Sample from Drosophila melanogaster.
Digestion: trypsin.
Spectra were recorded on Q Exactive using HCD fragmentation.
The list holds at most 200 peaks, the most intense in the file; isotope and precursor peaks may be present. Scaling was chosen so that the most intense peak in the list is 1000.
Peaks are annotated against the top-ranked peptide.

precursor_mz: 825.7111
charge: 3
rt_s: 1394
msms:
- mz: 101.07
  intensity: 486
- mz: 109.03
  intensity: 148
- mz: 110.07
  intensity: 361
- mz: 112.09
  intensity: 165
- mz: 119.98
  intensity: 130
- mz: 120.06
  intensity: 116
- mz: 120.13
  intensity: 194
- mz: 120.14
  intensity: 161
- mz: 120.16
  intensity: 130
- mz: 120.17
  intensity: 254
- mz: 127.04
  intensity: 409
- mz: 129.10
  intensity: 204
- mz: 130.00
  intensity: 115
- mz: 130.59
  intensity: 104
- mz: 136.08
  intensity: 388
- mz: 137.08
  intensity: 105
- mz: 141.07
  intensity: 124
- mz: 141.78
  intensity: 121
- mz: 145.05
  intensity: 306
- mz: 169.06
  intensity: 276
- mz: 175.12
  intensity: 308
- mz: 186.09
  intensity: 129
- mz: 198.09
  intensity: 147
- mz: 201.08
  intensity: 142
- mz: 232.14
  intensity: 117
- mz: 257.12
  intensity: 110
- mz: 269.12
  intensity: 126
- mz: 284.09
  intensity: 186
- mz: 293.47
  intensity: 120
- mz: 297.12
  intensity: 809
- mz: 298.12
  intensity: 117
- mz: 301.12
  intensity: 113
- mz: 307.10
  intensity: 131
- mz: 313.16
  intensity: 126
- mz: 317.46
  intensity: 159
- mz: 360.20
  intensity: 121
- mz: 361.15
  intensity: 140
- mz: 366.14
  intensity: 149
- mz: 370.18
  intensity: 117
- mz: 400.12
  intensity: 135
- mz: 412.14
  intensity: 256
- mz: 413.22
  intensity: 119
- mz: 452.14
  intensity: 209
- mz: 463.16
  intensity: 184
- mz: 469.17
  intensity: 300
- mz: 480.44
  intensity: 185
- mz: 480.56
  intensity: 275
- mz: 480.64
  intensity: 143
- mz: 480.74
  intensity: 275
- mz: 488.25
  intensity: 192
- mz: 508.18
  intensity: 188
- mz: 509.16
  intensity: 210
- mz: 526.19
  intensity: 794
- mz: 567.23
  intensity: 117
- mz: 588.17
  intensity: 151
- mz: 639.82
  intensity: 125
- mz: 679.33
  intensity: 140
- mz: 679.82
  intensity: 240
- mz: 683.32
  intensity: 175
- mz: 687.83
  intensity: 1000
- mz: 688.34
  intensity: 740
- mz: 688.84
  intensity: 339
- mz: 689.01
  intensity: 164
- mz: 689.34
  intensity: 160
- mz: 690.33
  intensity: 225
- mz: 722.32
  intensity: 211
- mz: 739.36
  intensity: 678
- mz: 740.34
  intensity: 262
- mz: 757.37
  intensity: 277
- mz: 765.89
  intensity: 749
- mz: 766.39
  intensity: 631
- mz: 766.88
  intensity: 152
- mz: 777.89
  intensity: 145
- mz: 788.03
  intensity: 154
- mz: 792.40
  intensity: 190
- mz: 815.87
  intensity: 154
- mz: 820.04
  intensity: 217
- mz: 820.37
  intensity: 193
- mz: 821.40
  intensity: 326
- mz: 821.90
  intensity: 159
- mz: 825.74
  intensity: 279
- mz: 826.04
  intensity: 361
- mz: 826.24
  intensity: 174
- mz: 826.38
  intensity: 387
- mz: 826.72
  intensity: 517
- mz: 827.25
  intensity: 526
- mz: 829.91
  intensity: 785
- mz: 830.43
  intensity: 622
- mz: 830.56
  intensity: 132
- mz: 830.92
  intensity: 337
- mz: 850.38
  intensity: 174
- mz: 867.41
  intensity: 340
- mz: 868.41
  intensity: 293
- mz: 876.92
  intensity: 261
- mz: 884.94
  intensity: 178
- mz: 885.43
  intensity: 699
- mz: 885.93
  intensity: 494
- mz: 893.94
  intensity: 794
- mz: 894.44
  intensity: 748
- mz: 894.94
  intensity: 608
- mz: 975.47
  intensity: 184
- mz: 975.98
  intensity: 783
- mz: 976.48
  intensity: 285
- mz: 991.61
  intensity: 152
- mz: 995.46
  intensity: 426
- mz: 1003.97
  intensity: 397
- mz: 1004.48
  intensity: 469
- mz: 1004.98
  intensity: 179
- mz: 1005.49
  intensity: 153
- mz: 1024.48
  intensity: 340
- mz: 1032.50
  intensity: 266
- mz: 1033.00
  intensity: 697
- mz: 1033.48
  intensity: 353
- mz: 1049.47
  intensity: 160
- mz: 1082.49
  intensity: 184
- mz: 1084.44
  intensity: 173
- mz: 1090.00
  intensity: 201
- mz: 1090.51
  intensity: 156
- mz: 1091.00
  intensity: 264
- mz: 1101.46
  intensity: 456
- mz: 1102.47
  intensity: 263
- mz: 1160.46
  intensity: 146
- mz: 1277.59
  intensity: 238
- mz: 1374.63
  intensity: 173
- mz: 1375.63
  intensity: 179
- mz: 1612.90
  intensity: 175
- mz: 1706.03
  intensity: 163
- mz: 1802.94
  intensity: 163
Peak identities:
ion	m/z
y1	175.12
y2	232.14
y3	360.20
y4	488.25
y5 2+	313.16
y7	739.36
y7 2+	370.18
y8	867.41
y9	995.46
y12	1277.59
y13 2+	687.83
y14 2+	765.89
y15 2+	829.91
y16 2+	893.94
y17 2+	975.47
y18 2+	1003.97
y19 2+	1032.50
y20 2+	1090.00
b2	169.06
b3	297.12
b4	412.14
b5	469.17
b6	526.19
b10	1101.46
y7-NH3	722.32
y8-NH3	850.38
y13-NH3 2+	679.33
y14-NH3 2+	757.37
y15-NH3 2+	821.40
y16-NH3 2+	885.43
b5-NH3	452.14
b6-H2O	508.18
b6-NH3	509.16
b10-NH3	1084.44
b20-H2O 2+	1049.47
a2	141.07
a3	269.12
prec-NH3 3+	820.04
internal GQ	186.09
internal QQ	257.12
internal GQD	301.12
internal QQR	413.22
imm Q	101.07
imm H	110.07
imm R-NH3	112.09
imm Y	136.08
imm Y isotope	137.08
b3 isotope	298.12
y13 2+ isotope	688.34
y13 2+ 2nd isotope	688.84
y13 2+ 3rd isotope	689.34
y14 2+ isotope	766.39
prec-NH3 3+ isotope	820.37
y15-NH3 2+ isotope	821.90
y8 isotope	868.41
y16-NH3 2+ isotope	885.93
y16 2+ isotope	894.44
y16 2+ 2nd isotope	894.94
y18 2+ isotope	1004.48
y18 2+ 2nd isotope	1004.98
y20 2+ isotope	1090.51
b10 isotope	1102.47
Interpretation: [Gln->pyro-Glu]-QGQDGGYQQRPPGQQQGGHQQGR
Probability correct: 99%
Runners-up: nothing close
Modified residues: cyclisation to pyroglutamate on the N-terminus; Calculated mass: 2474.1184 Da; Precursor mass error: -2.8 ppm; Backbone bonds with an ion: 18 of 22; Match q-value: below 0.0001; Order not shown by the fragments: Q1-G2, P12-Q14